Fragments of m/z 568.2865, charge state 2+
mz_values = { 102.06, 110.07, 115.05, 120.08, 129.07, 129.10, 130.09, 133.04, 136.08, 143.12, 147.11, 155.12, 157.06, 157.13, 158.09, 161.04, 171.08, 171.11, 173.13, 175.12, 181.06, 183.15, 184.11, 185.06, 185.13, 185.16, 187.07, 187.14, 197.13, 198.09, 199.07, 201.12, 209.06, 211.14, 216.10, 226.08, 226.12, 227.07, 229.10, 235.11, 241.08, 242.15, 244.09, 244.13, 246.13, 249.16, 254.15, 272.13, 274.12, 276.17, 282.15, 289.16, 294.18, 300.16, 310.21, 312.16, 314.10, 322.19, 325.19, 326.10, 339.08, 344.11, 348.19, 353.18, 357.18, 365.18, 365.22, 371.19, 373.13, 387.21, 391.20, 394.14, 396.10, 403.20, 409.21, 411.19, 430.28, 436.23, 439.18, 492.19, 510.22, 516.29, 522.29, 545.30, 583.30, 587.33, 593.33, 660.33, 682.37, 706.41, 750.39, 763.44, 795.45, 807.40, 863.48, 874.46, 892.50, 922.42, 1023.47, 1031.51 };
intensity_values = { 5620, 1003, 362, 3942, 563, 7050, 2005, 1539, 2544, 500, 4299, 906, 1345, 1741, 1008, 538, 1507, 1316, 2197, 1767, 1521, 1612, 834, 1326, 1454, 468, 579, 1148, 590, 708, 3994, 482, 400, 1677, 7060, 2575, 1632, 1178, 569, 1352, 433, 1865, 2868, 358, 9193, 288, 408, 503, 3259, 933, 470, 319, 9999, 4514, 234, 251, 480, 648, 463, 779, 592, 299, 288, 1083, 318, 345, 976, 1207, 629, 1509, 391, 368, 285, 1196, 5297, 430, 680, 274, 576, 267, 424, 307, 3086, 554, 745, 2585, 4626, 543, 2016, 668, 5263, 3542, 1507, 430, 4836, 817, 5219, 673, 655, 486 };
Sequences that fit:
1. NEEGLAIDFK | 99%
Elemental formula: C50H78N12O18
Mass error: +2.4 ppm
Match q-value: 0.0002
Observed mass: 1134.558 Da
Residues whose order the peaks leave open: N1-E2
What each peak is: immonium E at 102.06 | immonium F at 120.08 | y1-H2O at 129.10 | y1-NH3 at 130.09 | y1 at 147.11 | a2 at 216.10 | b2-H2O at 226.08 | b2-NH3 at 227.07 | GLA internal at 242.15 | b2 at 244.09 | y2-H2O at 276.17 | EGL-H2O internal at 282.15 | y2 at 294.18 | EGL internal at 300.16 | EGLA internal at 371.19 | b3 at 373.13 | y3-H2O at 391.20 | y3 at 409.21 | y4 at 522.29 | y5 at 593.33 | y6 at 706.41 | y7 at 763.44 | y8-H2O at 874.46

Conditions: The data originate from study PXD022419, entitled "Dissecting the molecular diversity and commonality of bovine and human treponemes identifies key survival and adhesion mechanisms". Sample details: organism: Treponema pedis; material: cell pellet. Proteins were proteolysed with trypsin. The instrument was Q Exactive.